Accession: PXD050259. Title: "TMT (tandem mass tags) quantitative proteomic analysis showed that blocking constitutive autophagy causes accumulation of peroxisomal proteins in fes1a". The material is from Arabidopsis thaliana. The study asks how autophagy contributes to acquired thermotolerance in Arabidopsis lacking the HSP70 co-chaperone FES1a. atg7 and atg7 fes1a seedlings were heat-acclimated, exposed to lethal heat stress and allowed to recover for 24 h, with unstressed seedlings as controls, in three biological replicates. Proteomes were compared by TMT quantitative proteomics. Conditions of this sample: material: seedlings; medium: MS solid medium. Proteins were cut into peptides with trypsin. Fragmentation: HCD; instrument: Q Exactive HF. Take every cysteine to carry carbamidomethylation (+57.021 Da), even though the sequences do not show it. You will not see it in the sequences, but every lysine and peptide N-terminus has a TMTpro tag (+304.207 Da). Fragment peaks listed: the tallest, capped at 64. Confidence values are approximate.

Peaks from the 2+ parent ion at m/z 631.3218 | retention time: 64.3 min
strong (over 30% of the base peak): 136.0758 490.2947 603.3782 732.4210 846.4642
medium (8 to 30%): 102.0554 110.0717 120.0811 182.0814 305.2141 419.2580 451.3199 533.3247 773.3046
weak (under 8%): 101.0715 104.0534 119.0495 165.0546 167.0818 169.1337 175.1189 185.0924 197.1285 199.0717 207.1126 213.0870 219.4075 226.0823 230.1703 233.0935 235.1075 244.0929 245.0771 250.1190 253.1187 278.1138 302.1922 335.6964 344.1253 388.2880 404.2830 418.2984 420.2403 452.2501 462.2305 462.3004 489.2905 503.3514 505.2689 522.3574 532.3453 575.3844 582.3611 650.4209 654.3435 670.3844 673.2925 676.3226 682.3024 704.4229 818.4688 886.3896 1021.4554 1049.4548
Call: NALENYAY
Est. probability: 99%
Modifications: only the fixed ones; Elemental formula: C51[13C]7H85N11[15N]2O18; Bonds covered: 7 of 7; Observed mass: 1260.629 Da; Peptide ends: one end was not made by the enzyme; Order not fixed by the main ion series: none
Peak identities: imm E = 102.0554 | imm Y = 136.0758 | y1 = 182.0814 | int(EN-H2O) = 226.0823 | y2-H2O = 235.1075 | int(EN) = 244.0929 | int(NY-CO) = 250.1190 | y2 = 253.1187 | int(NY) = 278.1138 | whole tag = 305.2141 | b1 = 419.2580 | a2 = 462.3004 | b2 = 490.2947 | a3 = 575.3844 | b3 = 603.3782 | a4 = 704.4229 | b4 = 732.4210 | a5 = 818.4688 | b5 = 846.4642